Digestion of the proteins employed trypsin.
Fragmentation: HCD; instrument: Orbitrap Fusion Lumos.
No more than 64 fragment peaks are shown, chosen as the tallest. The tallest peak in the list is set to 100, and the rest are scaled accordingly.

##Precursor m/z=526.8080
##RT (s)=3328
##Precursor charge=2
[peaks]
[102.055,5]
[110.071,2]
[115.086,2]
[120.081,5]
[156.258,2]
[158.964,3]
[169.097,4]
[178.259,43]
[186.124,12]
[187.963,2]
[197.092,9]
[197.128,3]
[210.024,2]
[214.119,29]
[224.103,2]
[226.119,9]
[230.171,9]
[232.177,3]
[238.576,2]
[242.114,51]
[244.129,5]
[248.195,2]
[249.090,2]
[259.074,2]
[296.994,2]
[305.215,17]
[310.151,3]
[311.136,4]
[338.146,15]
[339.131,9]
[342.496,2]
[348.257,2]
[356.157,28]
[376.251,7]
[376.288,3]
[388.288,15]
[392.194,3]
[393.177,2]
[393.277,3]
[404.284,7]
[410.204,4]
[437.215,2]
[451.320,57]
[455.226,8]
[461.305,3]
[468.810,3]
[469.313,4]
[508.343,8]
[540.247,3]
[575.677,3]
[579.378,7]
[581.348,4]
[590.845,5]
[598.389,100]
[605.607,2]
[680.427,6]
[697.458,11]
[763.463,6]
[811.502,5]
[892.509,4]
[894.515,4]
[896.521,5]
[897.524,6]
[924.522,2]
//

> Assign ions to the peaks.
y1 at 451.320 | y2 at 598.389 | y3 at 697.458 | y4 at 811.502 | b3 at 242.114 | b4 at 356.157 | b5 at 455.226 | y3-NH3 at 680.427 | b3-H2O at 224.103 | b4-H2O at 338.146 | b4-NH3 at 339.131 | b5-H2O at 437.215 | a3 at 214.119 | imm(F) at 120.081 | intact tag at 305.215

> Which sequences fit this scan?
GPSNVFK(tmtpro) (good, 85%)

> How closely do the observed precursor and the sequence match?
Since the calculated m/z is 526.8066, the error works out to +2.6 ppm.